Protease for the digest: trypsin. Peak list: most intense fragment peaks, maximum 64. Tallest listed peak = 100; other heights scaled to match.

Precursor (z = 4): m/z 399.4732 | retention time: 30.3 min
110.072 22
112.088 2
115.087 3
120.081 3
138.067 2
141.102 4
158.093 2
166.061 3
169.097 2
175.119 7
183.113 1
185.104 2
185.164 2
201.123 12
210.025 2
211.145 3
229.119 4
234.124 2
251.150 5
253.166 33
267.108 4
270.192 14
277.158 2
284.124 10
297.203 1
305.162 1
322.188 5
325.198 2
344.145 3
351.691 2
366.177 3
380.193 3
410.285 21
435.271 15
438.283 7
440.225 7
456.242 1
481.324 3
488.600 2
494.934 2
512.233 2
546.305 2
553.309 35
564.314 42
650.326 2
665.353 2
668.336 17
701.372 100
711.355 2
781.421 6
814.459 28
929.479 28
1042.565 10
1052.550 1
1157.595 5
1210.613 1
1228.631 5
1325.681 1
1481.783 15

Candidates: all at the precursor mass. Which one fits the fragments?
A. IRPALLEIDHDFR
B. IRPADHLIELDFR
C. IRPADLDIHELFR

C.

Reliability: 0.99
What each peak is:
mz,ion
175.119,y1+
322.188,y2+
435.271,y3+
564.314,y4+
701.372,y5+
814.459,y6+
929.479,y7+
1042.565,y8+
1157.595,y9+
1228.631,y10+
1325.681,y11+
1481.783,y12+
270.192,b2+
438.283,b4+
553.309,b5+
277.158,b5++
781.421,b7+
158.093,y1-NH3+
305.162,y2-NH3+
546.305,y4-H2O+
456.242,y7-H2O++
1210.613,y10-H2O+
253.166,b2-NH3+
410.285,a4+
141.102,int. PA-CO
169.097,int. PA
201.123,int. DL-CO
229.119,int. DL
251.150,int. IH
267.108,int. HE
284.124,int. PAD
325.198,int. RPA
344.145,int. DLD
366.177,int. DIH
380.193,int. IHE
440.225,int. RPAD
512.233,int. PADLD
110.072,Imm-H
112.088,Imm-R-NH3
120.081,Imm-F